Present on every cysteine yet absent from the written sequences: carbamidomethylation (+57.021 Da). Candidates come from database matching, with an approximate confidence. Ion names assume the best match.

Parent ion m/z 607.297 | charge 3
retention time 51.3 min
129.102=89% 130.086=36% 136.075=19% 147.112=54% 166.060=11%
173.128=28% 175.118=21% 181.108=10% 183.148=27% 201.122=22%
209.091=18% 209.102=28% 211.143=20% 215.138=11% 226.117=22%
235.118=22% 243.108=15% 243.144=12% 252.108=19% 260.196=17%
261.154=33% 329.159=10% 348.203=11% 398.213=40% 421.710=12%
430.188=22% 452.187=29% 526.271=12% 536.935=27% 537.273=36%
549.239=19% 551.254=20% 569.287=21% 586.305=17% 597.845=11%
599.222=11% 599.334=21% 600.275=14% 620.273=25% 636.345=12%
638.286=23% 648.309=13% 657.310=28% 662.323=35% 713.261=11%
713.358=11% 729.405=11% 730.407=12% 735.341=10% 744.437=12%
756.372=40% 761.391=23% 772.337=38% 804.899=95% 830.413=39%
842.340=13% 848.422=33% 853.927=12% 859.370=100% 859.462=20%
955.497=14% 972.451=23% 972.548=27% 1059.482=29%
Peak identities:
y1-H2O 129.102
y1-NH3 130.086
y1 147.112
a2 183.148
b2 211.143
y2-H2O 243.144
y2 261.154
y5++ 329.159
b3 348.203
y3 398.213
y7++ 430.188
y4 526.271
internal-PHAGGE 549.239
y5 657.310
b7 662.323
b8 761.391
y6 772.337
b9-H2O 830.413
y7-NH3 842.340
b9 848.422
y7 859.370
y8 972.451
y9 1059.482
Call: LPHAGGEVSLSDMQHNK [99%]
Modifications: none | Elemental formula: C76H122N24O26S | Explained intensity: 47% | From protein: Cystatin-B (LOC115570104, A0A671WCN9) | Protein's organism: Sparus aurata | Neutral mass: 1818.869 Da | Stretches of unproven order: L1-P2, A4-E7

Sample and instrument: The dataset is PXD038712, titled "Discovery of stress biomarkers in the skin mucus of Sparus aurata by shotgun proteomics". Sample origin: Sparus aurata. The sample: material: skin mucus; treatment: hypoxia. Digestion: trypsin. Instrument used: Q Exactive.